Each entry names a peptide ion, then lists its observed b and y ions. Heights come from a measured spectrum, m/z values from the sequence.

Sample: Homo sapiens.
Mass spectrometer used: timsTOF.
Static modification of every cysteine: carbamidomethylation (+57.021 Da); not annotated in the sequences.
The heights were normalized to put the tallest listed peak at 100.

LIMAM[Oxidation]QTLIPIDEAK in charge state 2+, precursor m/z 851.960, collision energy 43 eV
- 1345.703 Th, 49 "y12"
- 1128.616 Th, 59 "b10"
- 1127.631 Th, 28 "y10"
- 1031.563 Th, 11 "b9"
- 999.572 Th, 45 "y9"
- 918.479 Th, 85 "b8"
- 898.524 Th, 48 "y8"
- 805.395 Th, 88 "b7"
- 704.347 Th, 46 "b6"
- 672.356 Th, 100 "y6"
- 576.288 Th, 42 "b5"
- 358.216 Th, 44 "b3"
- 227.175 Th, 79 "b2"

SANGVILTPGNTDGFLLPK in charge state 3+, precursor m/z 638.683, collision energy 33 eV
- 890.498 Th, 81 "y8"
- 878.486 Th, 72 "y17++"
- 853.478 Th, 59 "b9"
- 743.419 Th, 15 "y14++"
- 542.293 Th, 100 "b6"
- 470.334 Th, 93 "y4"
- 357.250 Th, 64 "y3"
- 244.166 Th, 74 "y2"

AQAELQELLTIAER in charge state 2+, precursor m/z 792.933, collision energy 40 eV
- 1385.763 Th, 46 "y12"
- 1314.726 Th, 19 "y11"
- 1185.684 Th, 30 "y10"
- 1097.584 Th, 72 "b10"
- 1072.600 Th, 63 "y9"
- 996.536 Th, 73 "b9"
- 944.541 Th, 52 "y8"
- 883.452 Th, 22 "b8"
- 815.499 Th, 100 "y7"
- 770.368 Th, 85 "b7"
- 702.414 Th, 95 "y6"
- 641.325 Th, 36 "b6"
- 589.330 Th, 59 "y5"
- 513.267 Th, 72 "b5"
- 488.283 Th, 75 "y4"
- 400.183 Th, 56 "b4"
- 375.199 Th, 59 "y3"
- 304.162 Th, 7 "y2"

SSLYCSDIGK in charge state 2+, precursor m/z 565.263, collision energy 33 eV
- 955.455 Th, 68 "y8"
- 842.371 Th, 100 "y7"
- 698.281 Th, 17 "b6"
- 679.308 Th, 85 "y6"
- 611.249 Th, 65 "b5"
- 519.277 Th, 62 "y5"
- 451.219 Th, 46 "b4"
- 317.218 Th, 58 "y3"
- 204.134 Th, 86 "y2"

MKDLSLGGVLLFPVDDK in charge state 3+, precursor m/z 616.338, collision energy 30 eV
- 1014.565 Th, 35 "b10"
- 946.524 Th, 45 "y8"
- 901.481 Th, 69 "b9"
- 833.440 Th, 44 "y7"
- 802.413 Th, 45 "b8"
- 720.356 Th, 71 "y6"
- 688.370 Th, 67 "b6"
- 573.288 Th, 89 "y5"
- 476.235 Th, 25 "y4"
- 473.766 Th, 90 "y8++"
- 451.244 Th, 100 "b9++"
- 377.167 Th, 47 "y3"
- 375.170 Th, 73 "b3"
- 262.140 Th, 43 "y2"

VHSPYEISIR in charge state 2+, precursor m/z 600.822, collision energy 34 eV
- 964.510 Th, 100 "y8"
- 877.478 Th, 67 "y7"
- 780.425 Th, 26 "y6"
- 617.362 Th, 23 "y5"
- 488.319 Th, 22 "y4"
- 237.135 Th, 39 "b2"

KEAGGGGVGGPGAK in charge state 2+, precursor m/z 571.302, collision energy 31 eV
- 1013.501 Th, 37 "y13"
- 995.490 Th, 15 "b13"
- 924.453 Th, 13 "b12"
- 884.458 Th, 100 "y12"
- 813.421 Th, 21 "y11"
- 770.379 Th, 22 "b10"
- 756.400 Th, 35 "y10"
- 713.358 Th, 3 "b9"
- 699.378 Th, 40 "y9"
- 656.336 Th, 27 "b8"
- 642.357 Th, 29 "y8"
- 585.336 Th, 16 "y7"
- 557.268 Th, 28 "b7"
- 486.267 Th, 95 "y6"
- 429.246 Th, 16 "y5"
- 372.224 Th, 55 "y4"
- 329.182 Th, 16 "b3"
- 275.171 Th, 13 "y3"
- 258.145 Th, 3 "b2"
- 218.150 Th, 20 "y2"